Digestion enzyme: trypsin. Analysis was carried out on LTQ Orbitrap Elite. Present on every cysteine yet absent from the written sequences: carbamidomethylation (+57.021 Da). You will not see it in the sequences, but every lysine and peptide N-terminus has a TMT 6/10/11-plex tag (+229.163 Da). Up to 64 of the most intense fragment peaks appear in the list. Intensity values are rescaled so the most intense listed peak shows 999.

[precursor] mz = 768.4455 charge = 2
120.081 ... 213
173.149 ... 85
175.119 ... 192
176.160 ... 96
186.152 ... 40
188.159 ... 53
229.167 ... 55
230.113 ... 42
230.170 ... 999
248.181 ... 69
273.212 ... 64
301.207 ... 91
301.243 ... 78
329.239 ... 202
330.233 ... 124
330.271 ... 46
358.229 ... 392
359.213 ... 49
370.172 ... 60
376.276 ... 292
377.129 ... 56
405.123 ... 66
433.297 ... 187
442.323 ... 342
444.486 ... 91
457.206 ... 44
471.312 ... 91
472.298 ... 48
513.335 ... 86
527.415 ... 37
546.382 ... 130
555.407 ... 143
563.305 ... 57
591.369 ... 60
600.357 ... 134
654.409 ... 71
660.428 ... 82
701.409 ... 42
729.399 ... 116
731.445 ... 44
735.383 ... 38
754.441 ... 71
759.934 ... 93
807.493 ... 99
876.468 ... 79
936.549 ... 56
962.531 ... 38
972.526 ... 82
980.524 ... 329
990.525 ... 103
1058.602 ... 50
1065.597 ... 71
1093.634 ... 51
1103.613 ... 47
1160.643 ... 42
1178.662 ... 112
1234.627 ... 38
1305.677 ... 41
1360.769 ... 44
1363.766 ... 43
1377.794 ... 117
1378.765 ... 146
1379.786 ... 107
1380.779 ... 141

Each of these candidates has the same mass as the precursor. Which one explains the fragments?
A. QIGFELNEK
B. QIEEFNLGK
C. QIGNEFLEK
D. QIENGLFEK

The answer is B.

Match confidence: 0.99
Explained peaks: 120.081 immonium F | 230.170 cleaved tag | 330.233 a1 | 358.229 b1 | 376.276 y1 | 433.297 y2 | 471.312 b2 | 546.382 y3 | 600.357 b3 | 660.428 y4 | 701.409 a4 | 729.399 b4 | 759.934 parent-17^2+ | 807.493 y5 | 876.468 b5 | 1160.643 y8-18 | 1178.662 y8